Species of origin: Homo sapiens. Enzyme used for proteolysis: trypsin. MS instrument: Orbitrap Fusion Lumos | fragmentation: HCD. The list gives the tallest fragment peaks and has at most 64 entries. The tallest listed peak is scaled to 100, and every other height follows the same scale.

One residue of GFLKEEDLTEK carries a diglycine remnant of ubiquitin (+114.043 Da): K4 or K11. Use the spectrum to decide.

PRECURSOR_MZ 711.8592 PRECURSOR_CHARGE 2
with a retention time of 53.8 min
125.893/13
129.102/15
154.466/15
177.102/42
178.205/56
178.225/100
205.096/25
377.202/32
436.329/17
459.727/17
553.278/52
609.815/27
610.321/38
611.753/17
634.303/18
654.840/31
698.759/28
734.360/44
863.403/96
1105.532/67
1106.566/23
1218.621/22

Site = K4; peptide = GFLK[GG]EEDLTEK. y3 at 377.202, y6 at 734.360 and y7 at 863.403: consistent with K4, not with K11.

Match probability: 99%
Assignments:
y3 +TEK 377.202
y6 +EDL 734.360
y7 +E 863.403
y8 +K[GG] 1105.532
y8++ 553.278
y9 +L 1218.621
y9++ 609.815
b2 +GF 205.096
y1-H2O 129.102
a2 177.102
y9++ M+1 610.321